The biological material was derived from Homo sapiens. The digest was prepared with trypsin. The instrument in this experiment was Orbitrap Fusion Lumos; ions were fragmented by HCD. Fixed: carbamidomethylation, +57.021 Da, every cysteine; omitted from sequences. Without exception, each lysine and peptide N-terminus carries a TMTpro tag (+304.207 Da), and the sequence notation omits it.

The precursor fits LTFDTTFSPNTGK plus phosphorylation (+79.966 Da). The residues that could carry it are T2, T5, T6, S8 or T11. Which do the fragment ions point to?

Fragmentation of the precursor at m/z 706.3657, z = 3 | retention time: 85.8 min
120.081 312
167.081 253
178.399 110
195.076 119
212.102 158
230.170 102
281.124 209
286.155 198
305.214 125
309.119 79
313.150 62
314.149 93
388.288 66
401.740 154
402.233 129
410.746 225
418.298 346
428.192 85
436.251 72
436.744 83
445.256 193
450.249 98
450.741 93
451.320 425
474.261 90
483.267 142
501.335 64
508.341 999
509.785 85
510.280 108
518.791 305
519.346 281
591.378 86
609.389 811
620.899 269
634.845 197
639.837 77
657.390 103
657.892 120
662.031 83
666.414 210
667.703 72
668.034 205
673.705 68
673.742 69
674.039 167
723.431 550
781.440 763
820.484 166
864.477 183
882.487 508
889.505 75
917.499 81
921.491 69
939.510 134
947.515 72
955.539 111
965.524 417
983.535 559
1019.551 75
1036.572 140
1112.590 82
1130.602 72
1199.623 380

Ion evidence (b6 at 983.535 and b7 at 1130.602) fits S8, not T6. The observation of b5 at 882.487, b6 at 983.535 and b7 at 1130.602 is consistent with S8 and inconsistent with T5. Placement on S8 fits y5++ at 410.746, y3 at 609.389 and y4 at 723.431; placement on T11 does not. The answer is S8, corresponding to LTFDTTFS(+79.97)PNTGK.

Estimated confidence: almost certain
Peak identities:
- Imm-F, 120.081
- int(PN), 212.102
- cleaved tag, 305.214
- int(PNT), 313.150
- y5-H2O++, 401.740
- y5-NH3++, 402.233
- y5++, 410.746
- b1, 418.298
- y6-H3PO4++, 445.256
- y1, 451.320
- b2-H2O, 501.335
- y2, 508.341
- y7-H3PO4++, 518.791
- b2, 519.346
- y3-H2O, 591.378
- y3, 609.389
- b3, 666.414
- p-H3PO4+++, 673.705
- y4, 723.431
- b4, 781.440
- y5, 820.484
- b5-H2O, 864.477
- b5, 882.487
- y6-H3PO4, 889.505
- a6, 955.539
- b6-H2O, 965.524
- b6, 983.535
- y7-H3PO4, 1036.572
- b7-H2O, 1112.590
- b7, 1130.602
- b8-H3PO4, 1199.623